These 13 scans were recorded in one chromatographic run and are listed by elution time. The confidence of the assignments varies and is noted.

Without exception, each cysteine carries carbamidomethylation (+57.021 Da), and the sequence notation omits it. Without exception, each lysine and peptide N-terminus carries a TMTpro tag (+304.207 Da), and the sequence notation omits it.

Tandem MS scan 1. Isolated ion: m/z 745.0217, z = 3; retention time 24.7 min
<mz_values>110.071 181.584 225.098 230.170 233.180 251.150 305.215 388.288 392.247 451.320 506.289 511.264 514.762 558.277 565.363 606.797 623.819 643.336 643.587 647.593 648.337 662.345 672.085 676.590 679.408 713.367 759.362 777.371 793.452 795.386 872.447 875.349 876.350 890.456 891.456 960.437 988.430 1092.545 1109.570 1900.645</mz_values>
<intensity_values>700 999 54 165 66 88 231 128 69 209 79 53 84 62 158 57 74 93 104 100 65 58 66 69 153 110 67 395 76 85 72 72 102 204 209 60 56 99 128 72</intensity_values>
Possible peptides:
#1 SNSS[Phospho]DIHSNNNNNK, 0.55
#2 SNS[Phospho]SDIHSNNNNNK, 0.45
Localization is not certain.
Ion assignments (best match): imm(H) 110.071, cleaved tag 305.215, b1 392.247, y1 451.320, b2 506.289, y6(2+) 511.264, y2 565.363, b4-H3PO4 662.345, y3 679.408, b5-H3PO4 777.371, y4 793.452, b5 875.349, b6-H3PO4 890.456, b6-H3PO4 iso1 891.456, a6 960.437, b6 988.430

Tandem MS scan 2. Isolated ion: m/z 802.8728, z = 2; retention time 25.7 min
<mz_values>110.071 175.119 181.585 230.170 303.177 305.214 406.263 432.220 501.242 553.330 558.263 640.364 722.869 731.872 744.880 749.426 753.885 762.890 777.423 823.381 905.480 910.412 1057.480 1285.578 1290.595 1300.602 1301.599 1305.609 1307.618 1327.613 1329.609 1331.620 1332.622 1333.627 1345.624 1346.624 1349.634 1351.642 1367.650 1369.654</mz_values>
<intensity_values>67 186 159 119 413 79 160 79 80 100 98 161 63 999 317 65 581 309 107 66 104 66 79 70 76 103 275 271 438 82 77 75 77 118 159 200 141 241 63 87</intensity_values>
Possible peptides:
#1 TFSHQTS[Phospho]EQR, 0.95
Calculated mass: 1603.7316 Da
Ion assignments: imm(H) 110.071, y1 175.119, y2 303.177, cleaved tag 305.214, b1 406.263, y3 432.220, y4-H3PO4 501.242, b2 553.330, b3 640.364, a4 749.426, prec-H3PO4(2+) 753.885, b4 777.423, b5 905.480

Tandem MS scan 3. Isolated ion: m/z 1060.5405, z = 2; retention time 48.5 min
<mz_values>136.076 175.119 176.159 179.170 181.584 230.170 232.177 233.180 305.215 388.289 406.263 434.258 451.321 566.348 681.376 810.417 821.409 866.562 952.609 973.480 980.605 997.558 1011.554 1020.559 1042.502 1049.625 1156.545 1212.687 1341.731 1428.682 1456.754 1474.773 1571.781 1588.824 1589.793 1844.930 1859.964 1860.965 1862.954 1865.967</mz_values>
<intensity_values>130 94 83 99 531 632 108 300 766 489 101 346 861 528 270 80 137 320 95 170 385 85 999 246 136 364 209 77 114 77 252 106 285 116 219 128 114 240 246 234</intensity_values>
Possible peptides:
#1 EKNS[Phospho]YEDDK, 0.99
Calculated mass: 2119.0656 Da
Ion assignments: imm(Y) 136.076, cleaved tag 305.215, a1 406.263, b1 434.258, y1 451.321, y2 566.348, y3 681.376, y4 810.417, b2 866.562, a3 952.609, y5 973.480, b3 980.605, prec-H3PO4(2+) 1011.554, y6-H3PO4 1042.502, b4-H3PO4 1049.625, y7-H3PO4 1156.545, b5-H3PO4 1212.687, b6-H3PO4 1341.731, b7-H3PO4 1456.754, b8-H3PO4 1571.781

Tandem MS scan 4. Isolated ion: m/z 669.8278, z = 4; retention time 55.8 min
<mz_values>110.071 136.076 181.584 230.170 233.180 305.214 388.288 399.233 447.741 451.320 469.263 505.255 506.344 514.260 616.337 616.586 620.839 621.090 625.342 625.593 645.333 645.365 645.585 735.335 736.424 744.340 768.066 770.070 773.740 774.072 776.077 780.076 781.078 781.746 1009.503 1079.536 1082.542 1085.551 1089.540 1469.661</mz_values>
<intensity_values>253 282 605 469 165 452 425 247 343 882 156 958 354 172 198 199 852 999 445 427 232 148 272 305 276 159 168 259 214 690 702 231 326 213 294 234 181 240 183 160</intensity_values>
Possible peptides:
#1 RSNYS[Phospho]DFS[Phospho]EDQKK, 0.90
Calculated mass: 2675.2815 Da
Ion assignments: imm(Y) 136.076, cleaved tag 305.214, b5-H3PO4(2+) 447.741, y1 451.320, b6-H3PO4(2+) 505.255, y3(2+) 506.344, prec-H3PO4(4+) 645.333, b3-NH3 645.365, prec-H3PO4(4+) iso1 645.585, y7-H3PO4(2+) 736.424, b6-H3PO4 1009.503

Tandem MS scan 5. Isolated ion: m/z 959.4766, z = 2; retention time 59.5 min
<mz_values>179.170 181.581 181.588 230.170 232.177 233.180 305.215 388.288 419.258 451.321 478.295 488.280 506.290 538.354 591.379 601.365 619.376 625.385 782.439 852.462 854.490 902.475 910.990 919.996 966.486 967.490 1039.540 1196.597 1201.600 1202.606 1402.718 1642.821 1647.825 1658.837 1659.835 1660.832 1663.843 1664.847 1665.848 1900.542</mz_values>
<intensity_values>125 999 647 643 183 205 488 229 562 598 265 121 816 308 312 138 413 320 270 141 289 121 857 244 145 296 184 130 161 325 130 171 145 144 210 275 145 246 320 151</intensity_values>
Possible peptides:
#1 NSIYS[Phospho]DTQSSK, 0.99
Calculated mass: 1916.9378 Da
Ion assignments: cleaved tag 305.215, b1 419.258, y1 451.321, a2 478.295, b2-H2O 488.280, b2 506.290, y2 538.354, a3 591.379, b3-H2O 601.365, b3 619.376, y3 625.385, b4 782.439, y5 854.490, b6-H3PO4 966.486, y8-H3PO4 1201.600

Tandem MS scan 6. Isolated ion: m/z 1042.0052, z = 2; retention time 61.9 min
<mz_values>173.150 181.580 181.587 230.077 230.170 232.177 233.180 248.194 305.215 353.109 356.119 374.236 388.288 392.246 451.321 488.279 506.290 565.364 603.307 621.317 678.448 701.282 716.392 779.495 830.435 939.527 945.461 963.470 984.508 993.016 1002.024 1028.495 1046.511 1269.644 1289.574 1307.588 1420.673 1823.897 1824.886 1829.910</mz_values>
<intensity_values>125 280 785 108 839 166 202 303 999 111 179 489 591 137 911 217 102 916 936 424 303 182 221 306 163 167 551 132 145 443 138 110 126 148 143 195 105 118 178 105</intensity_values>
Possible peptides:
#1 S[Phospho]NDINDTCTINK, 0.99
Calculated mass: 2081.9950 Da
Ion assignments: internal ND 230.077, cleaved tag 305.215, y1 451.321, b2-H3PO4 488.279, y2 565.364, b3-H3PO4 603.307, y3 678.448, b3 701.282, b4-H3PO4 716.392, y4 779.495, b5-H3PO4 830.435, y5 939.527, b6-H3PO4 945.461, prec-H3PO4(2+) 993.016, b7-H3PO4 1046.511, y8 1269.644, b9-H3PO4 1307.588, b10-H3PO4 1420.673

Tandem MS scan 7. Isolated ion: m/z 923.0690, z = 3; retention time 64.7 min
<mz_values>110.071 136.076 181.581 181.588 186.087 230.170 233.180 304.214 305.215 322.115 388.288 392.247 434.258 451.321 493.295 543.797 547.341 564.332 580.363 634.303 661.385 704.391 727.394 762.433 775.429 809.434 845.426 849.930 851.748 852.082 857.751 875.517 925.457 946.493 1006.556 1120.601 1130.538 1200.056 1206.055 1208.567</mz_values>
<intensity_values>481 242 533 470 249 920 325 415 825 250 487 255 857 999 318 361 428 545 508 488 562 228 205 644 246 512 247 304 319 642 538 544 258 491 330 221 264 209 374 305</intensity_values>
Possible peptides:
#1 EINTIMNS[Phospho]DHS[Phospho]DHNDEK, 0.99
Calculated mass: 2766.1855 Da
Ion assignments: imm(H) 110.071, cleaved tag 305.215, b1 434.258, y1 451.321, b2 547.341, y2 580.363, y8-H3PO4(2+) 634.303, b3 661.385, b4 762.433, y4 809.434, b5 875.517, y5 946.493, b6 1006.556, b7 1120.601, y7-H3PO4 1130.538

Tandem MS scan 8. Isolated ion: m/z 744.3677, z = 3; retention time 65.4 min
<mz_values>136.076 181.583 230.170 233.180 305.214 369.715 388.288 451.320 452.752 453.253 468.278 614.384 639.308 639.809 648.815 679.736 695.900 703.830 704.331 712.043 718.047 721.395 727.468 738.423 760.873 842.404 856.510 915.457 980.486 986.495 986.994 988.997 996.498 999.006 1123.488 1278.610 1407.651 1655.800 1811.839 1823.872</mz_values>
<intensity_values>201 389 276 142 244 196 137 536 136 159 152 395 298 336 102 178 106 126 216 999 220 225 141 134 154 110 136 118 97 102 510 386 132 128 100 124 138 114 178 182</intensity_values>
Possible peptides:
#1 YNRPS[Phospho]EEDELYK, 0.98
Calculated mass: 2230.0804 Da
Ion assignments: imm(Y) 136.076, cleaved tag 305.214, b3(2+) 369.715, y1 451.320, b5-H3PO4(2+) 452.752, b1 468.278, y2 614.384, b8-H3PO4(2+) 639.308, b8-H3PO4(2+) iso1 639.809, b9-H3PO4(2+) 703.830, b3-NH3 721.395, y3 727.468, b3 738.423, y4 856.510

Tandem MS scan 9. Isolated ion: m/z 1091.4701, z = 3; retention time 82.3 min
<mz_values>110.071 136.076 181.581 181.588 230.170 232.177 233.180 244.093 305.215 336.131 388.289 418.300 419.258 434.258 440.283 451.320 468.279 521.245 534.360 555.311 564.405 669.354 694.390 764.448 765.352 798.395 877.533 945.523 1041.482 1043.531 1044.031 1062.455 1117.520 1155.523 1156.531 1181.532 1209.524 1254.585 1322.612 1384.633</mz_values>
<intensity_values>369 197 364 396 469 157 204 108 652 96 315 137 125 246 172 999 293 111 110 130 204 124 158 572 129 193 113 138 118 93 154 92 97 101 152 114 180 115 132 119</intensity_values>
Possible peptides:
#1 YSNENENVEYLS[Phospho]EHFCDCM[Oxidation]K, 0.65
#2 YSNENENVEY[Phospho]LSEHFCDCM[Oxidation]K, 0.25
Localization is not certain.
Ion assignments (best match): imm(H) 110.071, imm(Y) 136.076, cleaved tag 305.215, a1 440.283, y1 451.320, b1 468.279, y2-CH4SO 534.360, b2 555.311, b3 669.354, y3-CH4SO 694.390, b4 798.395, b6 1041.482, b7 1155.523, b8 1254.585

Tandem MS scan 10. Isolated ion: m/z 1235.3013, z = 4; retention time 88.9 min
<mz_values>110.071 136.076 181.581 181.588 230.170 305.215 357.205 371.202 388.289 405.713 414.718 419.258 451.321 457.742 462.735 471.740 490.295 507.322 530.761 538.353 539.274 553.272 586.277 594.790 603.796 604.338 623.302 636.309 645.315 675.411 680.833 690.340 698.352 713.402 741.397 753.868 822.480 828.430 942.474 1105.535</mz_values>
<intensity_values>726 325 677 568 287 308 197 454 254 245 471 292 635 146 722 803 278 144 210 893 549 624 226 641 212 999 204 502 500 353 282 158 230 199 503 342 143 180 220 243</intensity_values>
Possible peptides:
#1 NANHSNYTT[Phospho]AQATTNGYEAIGENTFEHGTSFENCFHSK, 0.30
#2 NANHSNYTTAQATTNGYEAIGENTFEHGTS[Phospho]FENCFHSK, 0.15
#3 NANHSNYT[Phospho]TAQATTNGYEAIGENTFEHGTSFENCFHSK, 0.15
#4 NANHSNYTTAQATTNGYEAIGENTFEHGT[Phospho]SFENCFHSK, 0.10
#5 none of these, 0.30
Localization is not certain.
Ion assignments (best match): imm(H) 110.071, imm(Y) 136.076, cleaved tag 305.215, b4(2+) 371.202, b5-H2O(2+) 405.713, b5(2+) 414.718, b1 419.258, y1 451.321, b6-H2O(2+) 462.735, b6(2+) 471.740, b2 490.295, y2 538.353, b7(2+) 553.272, b8-H2O(2+) 594.790, b8(2+) 603.796, b3 604.338, b9-H3PO4(2+) 645.315, y3 675.411, b10-H3PO4(2+) 680.833, a4 713.402, b4 741.397, y4 822.480, b5 828.430, b6 942.474, b7 1105.535

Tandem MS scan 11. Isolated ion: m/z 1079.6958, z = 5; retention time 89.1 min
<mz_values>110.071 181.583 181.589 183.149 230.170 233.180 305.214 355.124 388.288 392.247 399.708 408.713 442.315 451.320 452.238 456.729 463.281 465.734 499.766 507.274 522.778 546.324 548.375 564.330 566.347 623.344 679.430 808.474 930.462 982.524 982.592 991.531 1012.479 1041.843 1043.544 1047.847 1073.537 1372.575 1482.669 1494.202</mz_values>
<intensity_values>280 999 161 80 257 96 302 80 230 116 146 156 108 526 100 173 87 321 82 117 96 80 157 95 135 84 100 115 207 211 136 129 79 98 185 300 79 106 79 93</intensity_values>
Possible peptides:
#1 SATHDNIPIQS[Phospho]NDQENYDIDDDIHDNDINDMDDVDDKK, 0.45
#2 SATHDNIPIQSNDQENY[Phospho]DIDDDIHDNDINDMDDVDDKK, 0.15
#3 none of these, 0.40
Localization is not certain.
Ion assignments (best match): imm(H) 110.071, cleaved tag 305.214, b1 392.247, b5-H2O(2+) 399.708, b5(2+) 408.713, y2(2+) 442.315, y1 451.320, b6-H2O(2+) 456.729, b2 463.281, b6(2+) 465.734, b3-H2O 546.324, b3 564.330, b6 930.462, b7 1043.544

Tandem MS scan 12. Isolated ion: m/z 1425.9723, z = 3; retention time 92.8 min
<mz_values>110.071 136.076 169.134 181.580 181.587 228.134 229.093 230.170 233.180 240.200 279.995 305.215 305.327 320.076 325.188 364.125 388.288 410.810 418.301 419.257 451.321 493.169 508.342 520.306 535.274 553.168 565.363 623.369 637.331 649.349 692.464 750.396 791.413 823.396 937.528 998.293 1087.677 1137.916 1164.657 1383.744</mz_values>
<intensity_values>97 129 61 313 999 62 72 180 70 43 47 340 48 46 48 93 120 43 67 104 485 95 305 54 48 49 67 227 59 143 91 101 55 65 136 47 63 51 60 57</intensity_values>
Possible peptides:
#1 NTETSSNNNDT[Phospho]PSNNNDTSSYNNIENISNIDGK, 0.30
#2 NTETSS[Phospho]NNNDTPSNNNDTSSYNNIENISNIDGK, 0.15
#3 NTETS[Phospho]SNNNDTPSNNNDTSSYNNIENISNIDGK, 0.15
#4 NTETSSNNNDTPSNNNDTSS[Phospho]YNNIENISNIDGK, 0.05
#5 none of these, 0.35
Localization is not certain.
Ion assignments (best match): imm(Y) 136.076, cleaved tag 305.215, b1 419.257, y1 451.321, y2 508.342, b2 520.306, y3 623.369, b3 649.349, b4 750.396, y6 937.528, y8 1164.657

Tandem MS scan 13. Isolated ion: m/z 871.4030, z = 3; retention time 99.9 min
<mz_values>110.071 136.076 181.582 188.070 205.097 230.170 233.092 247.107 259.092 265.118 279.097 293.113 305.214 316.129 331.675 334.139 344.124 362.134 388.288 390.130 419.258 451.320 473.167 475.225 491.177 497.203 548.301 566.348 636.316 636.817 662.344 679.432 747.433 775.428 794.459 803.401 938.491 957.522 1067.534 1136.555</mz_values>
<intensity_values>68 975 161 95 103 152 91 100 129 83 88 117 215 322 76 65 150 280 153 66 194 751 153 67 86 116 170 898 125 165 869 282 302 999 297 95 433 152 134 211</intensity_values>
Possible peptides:
#1 NENIYES[Phospho]YEEYDIDK, 0.90
#2 NENIYESY[Phospho]EEYDIDK, 0.10
Localization is not certain.
Calculated mass: 2611.1864 Da
Ion assignments (best match): imm(Y) 136.076, internal EE 259.092, internal YE-CO 265.118, internal YD 279.097, internal YE 293.113, cleaved tag 305.214, b1 419.258, y1 451.320, b2 548.301, y2 566.348, b3 662.344, y3 679.432, a4 747.433, b4 775.428, y4 794.459, b5 938.491, y5 957.522, b6 1067.534, b7-H3PO4 1136.555

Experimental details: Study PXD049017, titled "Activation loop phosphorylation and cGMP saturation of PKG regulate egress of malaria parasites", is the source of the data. Species of origin: Plasmodium falciparum 3D7. Recorded for this sample: strain: 3D7; material: schizonts; treatment: compound 2 for 2 h then washout for 15 min; extract: phosphopeptides (SMOAC TiO2 and Fe-NTA), high pH reversed-phase fraction; tmt mix: PKG-GFP control, pkg T695A and pkg T695E lines (rapamycin treated), 3 biological x 2 technical replicates; fraction: 4. The peptides come from proteins digested with trypsin. The measurements used Orbitrap Eclipse as the mass spectrometer and HCD for fragmentation.